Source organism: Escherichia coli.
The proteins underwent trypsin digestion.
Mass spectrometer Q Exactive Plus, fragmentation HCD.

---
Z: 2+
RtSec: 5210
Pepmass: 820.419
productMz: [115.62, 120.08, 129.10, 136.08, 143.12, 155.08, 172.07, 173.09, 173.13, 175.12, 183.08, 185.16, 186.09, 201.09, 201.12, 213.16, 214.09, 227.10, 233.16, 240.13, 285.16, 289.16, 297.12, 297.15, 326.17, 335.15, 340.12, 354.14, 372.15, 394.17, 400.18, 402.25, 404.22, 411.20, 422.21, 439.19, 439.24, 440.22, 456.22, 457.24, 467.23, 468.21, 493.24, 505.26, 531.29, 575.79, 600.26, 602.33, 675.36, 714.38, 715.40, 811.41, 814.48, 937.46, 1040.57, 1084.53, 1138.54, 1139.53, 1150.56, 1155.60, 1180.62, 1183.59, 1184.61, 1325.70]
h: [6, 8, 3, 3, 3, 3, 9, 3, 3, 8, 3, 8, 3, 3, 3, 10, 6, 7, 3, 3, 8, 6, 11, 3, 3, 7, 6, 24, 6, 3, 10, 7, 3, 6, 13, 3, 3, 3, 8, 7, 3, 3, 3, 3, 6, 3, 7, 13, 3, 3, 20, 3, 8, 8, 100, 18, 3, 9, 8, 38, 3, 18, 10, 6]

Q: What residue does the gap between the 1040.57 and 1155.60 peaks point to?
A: Delta = 115.03; match: aspartate (D) (residue mass 115.03).

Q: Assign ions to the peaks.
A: internal NG 172.07, a2 173.09, y1 175.12, b2-H2O 183.08, internal VL-CO 185.16, internal AN 186.09, b2 201.09, internal VL 213.16, internal PE 227.10, internal NGL 285.16, y2 289.16, b3-H2O 297.12, b4-H2O 354.14, b4 372.15, internal NGLD 400.18, y3 402.25, b5-H2O 467.23, b5-NH3 468.21, y4 531.29, b6 600.26, y5 602.33, y6 715.40, prec-H2O++ 811.41, y7 814.48, y9 1040.57, y10 1155.60, y12 1325.70

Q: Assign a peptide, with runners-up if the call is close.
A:
1. EANGLDPEVLAEINR 99%

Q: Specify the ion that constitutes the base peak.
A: The identity of the m/z 1040.57 peak is y9: the last 9 residues (PEVLAEINR), charge 1+.

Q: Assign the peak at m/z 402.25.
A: m/z 402.25 is identified as y3, representing the last 3 residues (INR), charge 1+.